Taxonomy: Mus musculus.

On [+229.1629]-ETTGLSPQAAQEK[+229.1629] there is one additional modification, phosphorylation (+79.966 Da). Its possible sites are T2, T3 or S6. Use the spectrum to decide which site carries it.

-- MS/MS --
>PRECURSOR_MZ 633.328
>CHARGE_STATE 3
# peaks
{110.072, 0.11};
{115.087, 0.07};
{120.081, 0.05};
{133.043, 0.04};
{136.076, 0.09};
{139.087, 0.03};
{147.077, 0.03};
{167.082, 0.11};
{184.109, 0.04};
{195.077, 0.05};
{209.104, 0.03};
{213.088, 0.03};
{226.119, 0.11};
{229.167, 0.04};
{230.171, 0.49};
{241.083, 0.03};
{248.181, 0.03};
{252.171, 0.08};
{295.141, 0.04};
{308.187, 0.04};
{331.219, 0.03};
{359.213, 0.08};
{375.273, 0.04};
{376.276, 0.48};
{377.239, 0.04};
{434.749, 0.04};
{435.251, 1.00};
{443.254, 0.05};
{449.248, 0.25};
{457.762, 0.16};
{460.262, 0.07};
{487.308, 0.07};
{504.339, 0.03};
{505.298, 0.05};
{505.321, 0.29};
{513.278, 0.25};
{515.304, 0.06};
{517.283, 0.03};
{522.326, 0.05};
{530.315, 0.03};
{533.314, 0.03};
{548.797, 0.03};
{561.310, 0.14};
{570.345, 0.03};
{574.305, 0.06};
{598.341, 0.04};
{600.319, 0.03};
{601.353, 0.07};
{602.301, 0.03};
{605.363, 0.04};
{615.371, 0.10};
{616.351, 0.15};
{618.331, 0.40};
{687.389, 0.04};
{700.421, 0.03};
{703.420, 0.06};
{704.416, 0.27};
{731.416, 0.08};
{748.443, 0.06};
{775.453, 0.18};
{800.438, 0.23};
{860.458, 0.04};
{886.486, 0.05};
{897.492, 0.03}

The modified site is S6, giving [+229.1629]-ETTGLS[+79.9663]PQAAQEK[+229.1629]. The observation of b3 at 561.310, b4 at 618.331 and b5 at 731.416 is consistent with S6 and inconsistent with T3. Ion evidence (b3 at 561.310, b4 at 618.331 and b5 at 731.416) fits S6, not T2.

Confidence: 0.99
Annotated peaks:
226.12 → int(PQ)
230.17 → tag ion
308.19 → y3-H2O++
331.22 → a1
359.21 → b1
376.28 → y1
443.25 → y6-H2O++
460.26 → b2
487.31 → y2-H2O
505.32 → y2
533.31 → a3
561.31 → b3
600.32 → b4-H2O
615.37 → y3-H2O
616.35 → y3-NH3
618.33 → b4
687.39 → y4-NH3
703.42 → a5
704.42 → y4
731.42 → b5
775.45 → y5
800.44 → b6-H3PO4
886.49 → y6-NH3
897.49 → b7-H3PO4